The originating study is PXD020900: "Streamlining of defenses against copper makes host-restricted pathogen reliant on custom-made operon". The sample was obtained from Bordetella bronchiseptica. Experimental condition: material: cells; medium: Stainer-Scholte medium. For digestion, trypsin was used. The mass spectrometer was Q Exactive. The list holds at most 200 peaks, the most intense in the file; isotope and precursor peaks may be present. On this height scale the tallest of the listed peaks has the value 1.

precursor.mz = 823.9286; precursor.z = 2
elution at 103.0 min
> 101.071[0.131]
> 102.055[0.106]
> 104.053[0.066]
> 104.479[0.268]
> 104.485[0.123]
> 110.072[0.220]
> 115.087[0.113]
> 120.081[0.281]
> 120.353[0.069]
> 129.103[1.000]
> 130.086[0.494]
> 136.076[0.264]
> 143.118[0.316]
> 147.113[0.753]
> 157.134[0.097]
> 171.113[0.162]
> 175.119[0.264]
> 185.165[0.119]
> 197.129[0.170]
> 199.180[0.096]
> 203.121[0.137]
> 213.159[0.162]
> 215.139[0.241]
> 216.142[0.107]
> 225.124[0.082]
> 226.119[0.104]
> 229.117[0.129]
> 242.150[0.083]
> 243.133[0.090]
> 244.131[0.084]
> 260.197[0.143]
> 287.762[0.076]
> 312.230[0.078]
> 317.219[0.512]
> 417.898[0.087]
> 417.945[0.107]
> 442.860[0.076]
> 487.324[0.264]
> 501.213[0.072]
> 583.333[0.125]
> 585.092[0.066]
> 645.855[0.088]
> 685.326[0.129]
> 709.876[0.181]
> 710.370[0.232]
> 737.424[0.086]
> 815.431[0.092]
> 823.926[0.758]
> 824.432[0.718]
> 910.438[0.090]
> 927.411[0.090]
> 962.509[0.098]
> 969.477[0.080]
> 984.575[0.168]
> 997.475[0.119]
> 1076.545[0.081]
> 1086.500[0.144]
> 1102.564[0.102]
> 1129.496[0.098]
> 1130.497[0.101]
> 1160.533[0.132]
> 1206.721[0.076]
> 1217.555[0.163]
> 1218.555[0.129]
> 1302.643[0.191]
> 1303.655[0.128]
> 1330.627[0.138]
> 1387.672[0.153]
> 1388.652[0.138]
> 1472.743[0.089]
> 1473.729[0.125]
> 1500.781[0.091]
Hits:
1. LDEGRNPQSYGIGIK, 99%
PTMs: none; Molecular formula: C71H115N21O24; Precursor mass error: +0.2 ppm; Matched intensity: 54%; Cleavages seen: 9 of 14; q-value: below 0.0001; Precursor neutral mass: 1645.843 Da; Residues the ladder does not order: L1-D2, E3-N6, P7-Q8
Peak identities: 101.07 = imm. Q; 102.06 = imm. E; 129.10 = y1-H2O; 130.09 = y1-NH3; 136.08 = imm. Y; 147.11 = y1; 229.12 = b2; 260.20 = y2; 317.22 = y3; 487.32 = y5; 685.33 = b6; 709.88 = y13++; 737.42 = y7; 823.93 = prec++; 824.43 = prec++ 13C; 910.44 = b8; 969.48 = a9; 997.48 = b9; 1160.53 = b10; 1217.56 = b11; 1218.56 = b11 13C; 1302.64 = a12; 1303.66 = a12 13C; 1330.63 = b12; 1387.67 = b13